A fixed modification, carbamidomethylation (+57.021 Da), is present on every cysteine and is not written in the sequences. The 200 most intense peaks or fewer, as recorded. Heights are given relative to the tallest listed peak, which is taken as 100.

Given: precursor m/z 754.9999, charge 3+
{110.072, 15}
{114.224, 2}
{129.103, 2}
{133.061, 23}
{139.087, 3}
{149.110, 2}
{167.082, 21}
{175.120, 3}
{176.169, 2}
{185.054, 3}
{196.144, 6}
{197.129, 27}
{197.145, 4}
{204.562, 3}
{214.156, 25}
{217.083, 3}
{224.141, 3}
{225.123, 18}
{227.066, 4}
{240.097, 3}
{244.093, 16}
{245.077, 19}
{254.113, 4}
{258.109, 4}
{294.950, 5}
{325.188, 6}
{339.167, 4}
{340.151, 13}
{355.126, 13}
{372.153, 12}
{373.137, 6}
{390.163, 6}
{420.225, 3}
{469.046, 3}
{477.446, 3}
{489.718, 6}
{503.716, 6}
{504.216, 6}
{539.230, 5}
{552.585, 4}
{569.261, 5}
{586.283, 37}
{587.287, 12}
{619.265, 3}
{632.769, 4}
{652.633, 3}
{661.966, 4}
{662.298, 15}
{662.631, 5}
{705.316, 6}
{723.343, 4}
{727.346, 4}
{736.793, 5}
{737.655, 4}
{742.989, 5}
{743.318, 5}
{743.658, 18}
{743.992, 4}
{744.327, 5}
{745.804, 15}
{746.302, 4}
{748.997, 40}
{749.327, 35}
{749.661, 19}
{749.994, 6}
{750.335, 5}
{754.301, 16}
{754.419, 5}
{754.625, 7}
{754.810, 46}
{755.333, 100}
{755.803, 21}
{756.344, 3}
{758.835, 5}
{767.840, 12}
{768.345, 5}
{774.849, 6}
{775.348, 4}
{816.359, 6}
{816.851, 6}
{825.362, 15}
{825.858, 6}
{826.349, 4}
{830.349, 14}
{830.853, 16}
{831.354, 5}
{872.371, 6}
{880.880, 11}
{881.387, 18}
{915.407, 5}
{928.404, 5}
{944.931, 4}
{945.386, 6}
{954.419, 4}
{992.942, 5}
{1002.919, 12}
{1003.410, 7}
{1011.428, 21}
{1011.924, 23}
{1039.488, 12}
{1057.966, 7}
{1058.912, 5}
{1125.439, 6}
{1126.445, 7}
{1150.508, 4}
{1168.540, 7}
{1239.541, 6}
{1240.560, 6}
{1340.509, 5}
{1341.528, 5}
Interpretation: QLDEQDGTHAEGTTGHPVQEN, 99%
Mods: none | Cleavages seen: 7 of 20 | Protein match: Dickkopf-related protein 4 (DKK4, Q9UBT3) | Protein positions: 103-123 | Species: Homo sapiens | Precursor neutral mass: 2261.978 Da | Stretches of unproven order: Q1-L2, D3-Q5, D6-E11, G12-G15, P17-V18, Q19-E20
What each peak is:
133.061	y1+
390.163	y3+
586.283	y5+
723.343	y6+
1039.488	y10+
825.362	y16++
1011.428	y19++
244.093	y2-H2O+
245.077	y2-NH3+
372.153	y3-H2O+
373.137	y3-NH3+
569.261	y5-NH3+
1150.508	y11-H2O+
758.835	y15-H2O++
816.359	y16-H2O++
816.851	y16-NH3++
880.880	y17-NH3++
1002.919	y19-NH3++
224.141	b2-H2O+
225.123	b2-NH3+
339.167	b3-H2O+
340.151	b3-NH3+
503.716	b9-H2O++
539.230	b10-H2O++
830.349	b16-H2O++
830.853	b16-NH3++
992.942	b19-NH3++
214.156	a2+
748.997	precursor-H2O+++
197.129	int(PV)
240.097	int(EQ-H2O)
258.109	int(EQ)
325.188	int(PVQ)
110.072	imm. H
504.216	b9-H2O++ 13C
587.287	y5+ 13C
749.327	precursor-H2O+++ 13C
749.661	precursor-H2O+++ 13C2
749.994	precursor-H2O+++ 13C3
825.858	y16++ 13C
831.354	b16-NH3++ 13C
881.387	y17-NH3++ 13C
1011.924	y19++ 13C

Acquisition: Sample organism: Homo sapiens. The fragmentation method was HCD.